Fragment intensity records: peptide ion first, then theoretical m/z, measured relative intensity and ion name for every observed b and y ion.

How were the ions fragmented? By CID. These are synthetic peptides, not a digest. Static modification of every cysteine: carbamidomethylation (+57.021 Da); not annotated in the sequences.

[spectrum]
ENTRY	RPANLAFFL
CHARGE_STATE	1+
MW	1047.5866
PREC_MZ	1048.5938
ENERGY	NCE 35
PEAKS
m/z: 325.198, height: 0.036, ion: b3
m/z: 426.239, height: 0.007, ion: y3
m/z: 439.241, height: 0.087, ion: b4
m/z: 497.276, height: 0.013, ion: y4
m/z: 552.325, height: 0.098, ion: b5
m/z: 610.360, height: 0.006, ion: y5
m/z: 623.362, height: 0.151, ion: b6
m/z: 724.403, height: 0.022, ion: y6
m/z: 770.431, height: 0.221, ion: b7
m/z: 795.440, height: 0.016, ion: y7
m/z: 892.493, height: 0.107, ion: y8
m/z: 917.499, height: 1.000, ion: b8

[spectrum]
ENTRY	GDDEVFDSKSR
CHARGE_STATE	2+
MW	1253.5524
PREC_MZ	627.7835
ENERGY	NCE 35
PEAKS
m/z: 262.151, height: 0.087, ion: y2
m/z: 288.083, height: 0.069, ion: b3
m/z: 370.190, height: 0.032, ion: y6++
m/z: 390.246, height: 0.054, ion: y3
m/z: 417.125, height: 0.143, ion: b4
m/z: 419.725, height: 0.098, ion: y7++
m/z: 477.278, height: 0.383, ion: y4
m/z: 484.246, height: 0.219, ion: y8++
m/z: 497.212, height: 0.008, ion: b9++
m/z: 516.194, height: 0.137, ion: b5
m/z: 540.728, height: 0.009, ion: b10++
m/z: 541.759, height: 0.664, ion: y9++
m/z: 592.305, height: 0.342, ion: y5
m/z: 599.273, height: 0.046, ion: y10++
m/z: 663.262, height: 0.031, ion: b6
m/z: 739.373, height: 1.000, ion: y6
m/z: 778.289, height: 0.067, ion: b7
m/z: 838.442, height: 0.316, ion: y7
m/z: 865.321, height: 0.031, ion: b8
m/z: 967.484, height: 0.034, ion: y8
m/z: 993.416, height: 0.017, ion: b9
m/z: 1080.448, height: 0.030, ion: b10
m/z: 1082.511, height: 0.011, ion: y9

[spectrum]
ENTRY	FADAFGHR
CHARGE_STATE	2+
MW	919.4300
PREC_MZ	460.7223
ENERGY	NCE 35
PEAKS
m/z: 175.119, height: 0.230, ion: y1
m/z: 219.113, height: 0.234, ion: b2
m/z: 294.156, height: 0.087, ion: y5++
m/z: 312.178, height: 0.074, ion: y2
m/z: 334.140, height: 0.453, ion: b3
m/z: 351.670, height: 0.446, ion: y6++
m/z: 369.199, height: 0.558, ion: y3
m/z: 387.188, height: 0.457, ion: y7++
m/z: 405.177, height: 0.280, ion: b4
m/z: 516.268, height: 1.000, ion: y4
m/z: 552.245, height: 0.082, ion: b5
m/z: 587.305, height: 0.414, ion: y5
m/z: 609.267, height: 0.039, ion: b6
m/z: 702.332, height: 0.737, ion: y6
m/z: 746.326, height: 0.162, ion: b7
m/z: 773.369, height: 0.123, ion: y7

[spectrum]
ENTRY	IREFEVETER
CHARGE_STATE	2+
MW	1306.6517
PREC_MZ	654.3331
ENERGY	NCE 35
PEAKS
m/z: 270.192, height: 0.160, ion: b2
m/z: 304.162, height: 0.041, ion: y2
m/z: 317.164, height: 0.003, ion: y5++
m/z: 338.177, height: 0.011, ion: b5++
m/z: 399.235, height: 0.110, ion: b3
m/z: 405.209, height: 0.630, ion: y3
m/z: 452.232, height: 0.025, ion: b7++
m/z: 455.219, height: 0.005, ion: y7++
m/z: 502.756, height: 0.023, ion: b8++
m/z: 534.252, height: 0.171, ion: y4
m/z: 546.303, height: 0.081, ion: b4
m/z: 597.791, height: 0.128, ion: y9++
m/z: 633.320, height: 0.841, ion: y5
m/z: 675.346, height: 0.567, ion: b5
m/z: 762.363, height: 0.179, ion: y6
m/z: 774.414, height: 0.303, ion: b6
m/z: 903.457, height: 1.000, ion: b7
m/z: 909.431, height: 0.439, ion: y7
m/z: 1004.505, height: 0.130, ion: b8
m/z: 1038.474, height: 0.828, ion: y8
m/z: 1133.547, height: 0.794, ion: b9
m/z: 1194.575, height: 0.003, ion: y9

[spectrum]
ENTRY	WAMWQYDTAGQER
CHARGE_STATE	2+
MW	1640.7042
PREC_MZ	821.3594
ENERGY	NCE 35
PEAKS
m/z: 258.124, height: 0.091, ion: b2
m/z: 304.162, height: 0.057, ion: y2
m/z: 331.167, height: 0.001, ion: y6++
m/z: 389.164, height: 0.171, ion: b3
m/z: 432.220, height: 0.047, ion: y3
m/z: 470.212, height: 0.001, ion: y8++
m/z: 489.242, height: 0.366, ion: y4
m/z: 534.241, height: 0.014, ion: y9++
m/z: 560.279, height: 0.205, ion: y5
m/z: 575.244, height: 0.143, ion: b4
m/z: 627.281, height: 0.097, ion: y10++
m/z: 661.326, height: 0.317, ion: y6
m/z: 692.801, height: 0.392, ion: y11++
m/z: 703.302, height: 0.243, ion: b5
m/z: 728.320, height: 0.032, ion: y12++
m/z: 776.353, height: 0.511, ion: y7
m/z: 866.365, height: 0.140, ion: b6
m/z: 939.417, height: 1.000, ion: y8
m/z: 981.392, height: 0.152, ion: b7
m/z: 1067.475, height: 0.738, ion: y9
m/z: 1082.440, height: 0.064, ion: b8
m/z: 1153.477, height: 0.144, ion: b9
m/z: 1210.499, height: 0.034, ion: b10
m/z: 1253.555, height: 0.608, ion: y10
m/z: 1338.557, height: 0.059, ion: b11
m/z: 1384.595, height: 0.203, ion: y11
m/z: 1455.632, height: 0.026, ion: y12
m/z: 1467.600, height: 0.047, ion: b12

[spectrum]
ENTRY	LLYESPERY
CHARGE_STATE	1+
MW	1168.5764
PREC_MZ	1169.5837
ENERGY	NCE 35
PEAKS
m/z: 338.182, height: 0.096, ion: y2
m/z: 390.239, height: 0.008, ion: b3
m/z: 467.225, height: 0.003, ion: y3
m/z: 519.281, height: 0.007, ion: b4
m/z: 564.278, height: 0.115, ion: y4
m/z: 606.313, height: 0.022, ion: b5
m/z: 651.310, height: 1.000, ion: y5
m/z: 703.366, height: 0.007, ion: b6
m/z: 780.352, height: 0.033, ion: y6
m/z: 832.409, height: 0.017, ion: b7
m/z: 943.416, height: 0.077, ion: y7
m/z: 988.510, height: 0.404, ion: b8
m/z: 1056.500, height: 0.026, ion: y8

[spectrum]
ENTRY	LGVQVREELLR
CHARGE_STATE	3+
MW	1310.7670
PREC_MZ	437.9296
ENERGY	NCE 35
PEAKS
m/z: 171.113, height: 0.075, ion: b2
m/z: 175.119, height: 0.007, ion: y1
m/z: 201.147, height: 0.003, ion: y3++
m/z: 265.668, height: 0.001, ion: y4++
m/z: 270.181, height: 0.037, ion: b3
m/z: 288.203, height: 0.013, ion: y2
m/z: 327.208, height: 0.029, ion: b6++
m/z: 391.730, height: 0.009, ion: b7++
m/z: 398.240, height: 0.031, ion: b4
m/z: 401.287, height: 0.030, ion: y3
m/z: 408.240, height: 0.127, ion: y6++
m/z: 456.251, height: 0.012, ion: b8++
m/z: 457.775, height: 0.257, ion: y7++
m/z: 497.308, height: 0.015, ion: b5
m/z: 512.793, height: 0.048, ion: b9++
m/z: 521.804, height: 0.391, ion: y8++
m/z: 530.330, height: 0.013, ion: y4
m/z: 569.335, height: 0.003, ion: b10++
m/z: 571.338, height: 0.841, ion: y9++
m/z: 599.849, height: 1.000, ion: y10++
m/z: 653.409, height: 0.003, ion: b6
m/z: 659.372, height: 0.030, ion: y5
m/z: 782.452, height: 0.002, ion: b7
m/z: 911.495, height: 0.001, ion: b8
m/z: 1024.579, height: 0.001, ion: b9

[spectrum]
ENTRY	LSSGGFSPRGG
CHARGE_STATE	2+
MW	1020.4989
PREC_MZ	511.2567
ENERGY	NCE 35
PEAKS
m/z: 201.123, height: 0.150, ion: b2
m/z: 288.155, height: 0.005, ion: b3
m/z: 289.162, height: 0.017, ion: y3
m/z: 310.661, height: 0.053, ion: y6++
m/z: 339.172, height: 0.032, ion: y7++
m/z: 345.177, height: 0.039, ion: b4
m/z: 367.683, height: 0.012, ion: y8++
m/z: 386.215, height: 0.359, ion: y4
m/z: 402.198, height: 1.000, ion: b5
m/z: 411.199, height: 0.317, ion: y9++
m/z: 445.230, height: 0.073, ion: b9++
m/z: 454.715, height: 0.086, ion: y10++
m/z: 473.247, height: 0.689, ion: y5
m/z: 549.267, height: 0.112, ion: b6
m/z: 620.315, height: 0.292, ion: y6
m/z: 636.299, height: 0.060, ion: b7
m/z: 677.337, height: 0.247, ion: y7
m/z: 734.358, height: 0.264, ion: y8
m/z: 821.390, height: 0.592, ion: y9
m/z: 889.453, height: 0.004, ion: b9
m/z: 908.422, height: 0.096, ion: y10

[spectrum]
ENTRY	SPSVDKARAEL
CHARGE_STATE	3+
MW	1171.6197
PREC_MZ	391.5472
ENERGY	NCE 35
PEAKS
m/z: 132.102, height: 0.035, ion: y1
m/z: 185.092, height: 0.206, ion: b2
m/z: 261.145, height: 0.008, ion: y2
m/z: 272.124, height: 0.008, ion: b3
m/z: 280.164, height: 0.010, ion: y5++
m/z: 307.661, height: 0.009, ion: b6++
m/z: 343.179, height: 0.007, ion: b7++
m/z: 344.211, height: 0.098, ion: y6++
m/z: 371.193, height: 0.026, ion: b4
m/z: 401.725, height: 0.074, ion: y7++
m/z: 421.230, height: 0.008, ion: b8++
m/z: 451.259, height: 0.075, ion: y8++
m/z: 456.749, height: 0.017, ion: b9++
m/z: 486.219, height: 0.307, ion: b5
m/z: 488.283, height: 0.014, ion: y4
m/z: 494.775, height: 1.000, ion: y9++
m/z: 521.270, height: 0.208, ion: b10++
m/z: 543.301, height: 0.228, ion: y10++
m/z: 559.320, height: 0.069, ion: y5
m/z: 614.314, height: 0.014, ion: b6
m/z: 685.352, height: 0.003, ion: b7
m/z: 687.415, height: 0.008, ion: y6
m/z: 802.442, height: 0.003, ion: y7
m/z: 841.453, height: 0.001, ion: b8